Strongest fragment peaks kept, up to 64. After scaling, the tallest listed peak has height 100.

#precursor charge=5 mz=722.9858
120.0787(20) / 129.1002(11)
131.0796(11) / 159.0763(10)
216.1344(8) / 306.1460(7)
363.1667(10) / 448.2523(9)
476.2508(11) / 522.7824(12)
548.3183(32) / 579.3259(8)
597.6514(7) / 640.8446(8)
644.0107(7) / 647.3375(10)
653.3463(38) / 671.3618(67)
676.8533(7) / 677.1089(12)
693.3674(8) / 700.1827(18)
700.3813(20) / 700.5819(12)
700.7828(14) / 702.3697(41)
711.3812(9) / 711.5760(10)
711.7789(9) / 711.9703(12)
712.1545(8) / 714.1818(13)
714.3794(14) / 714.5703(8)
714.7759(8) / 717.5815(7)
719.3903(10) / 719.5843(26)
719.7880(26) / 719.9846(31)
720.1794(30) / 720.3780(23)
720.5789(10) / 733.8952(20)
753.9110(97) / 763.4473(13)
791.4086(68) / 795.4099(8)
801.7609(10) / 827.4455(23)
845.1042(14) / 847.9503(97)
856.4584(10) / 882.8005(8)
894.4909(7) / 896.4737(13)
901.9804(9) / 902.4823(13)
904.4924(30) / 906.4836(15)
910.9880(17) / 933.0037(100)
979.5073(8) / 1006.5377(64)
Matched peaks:
Imm-F	120.0787
internal QSF	363.1667
internal LQSF	476.2508
b9++	522.7824
y4	548.3183
b10++	579.3259
y15+++	597.6514
b17+++	653.3463
b6	693.3674
b18+++	702.3697
prec-H2O^5	719.3903
prec-NH3^5	719.5843
prec-NH3^5 isotope	719.7880
prec-NH3^5 2nd isotope	719.9846
prec-NH3^5 3rd isotope	720.1794
y13++	753.9110
y6	763.4473
b14-NH3++	795.4099
y14++	827.4455
b22+++	845.1042
y22+++	856.4584
b23+++	882.8005
y7	894.4909
b16-H2O++	901.9804
b16-NH3++	902.4823
b24+++	906.4836
b16++	910.9880
b17++	979.5073
Peptide call: DRPNPLTIHLQSFSITHFPSLMLAMSKPIYR
Assignment confidence: highly likely, 90%
Calculated monoisotopic mass: 3609.8952 Da
Precursor error: -0.7 ppm
Explained intensity: 42%
Bond coverage: 11 of 30
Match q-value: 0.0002
Protein match: Pre-mRNA-splicing factor brr2 (brr2, Q9UT24)
Residues: 1556-1586
Organism: Schizosaccharomyces pombe
Precursor neutral mass: 3609.893 Da
Order not fixed by the main ion series: D1-L6, T7-H9, Q11-T16, P19-M22, S26-K27, P28-R31

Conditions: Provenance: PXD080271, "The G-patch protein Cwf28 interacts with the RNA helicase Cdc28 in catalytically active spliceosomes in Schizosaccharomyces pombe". Organism(s): Schizosaccharomyces pombe. The sample: strain: h- cwf28-TAP::KanMX4; genotype: Cwf28 C-terminally TAP-tagged; material: tandem affinity purification eluate from cells; treatment: bait: Cwf28-TAP; medium: YE + 5S, 32 °C; extract: tandem affinity purification, tryptic digest. Digestion: trypsin. Acquisition details: instrument LTQ Orbitrap Elite, fragmentation HCD.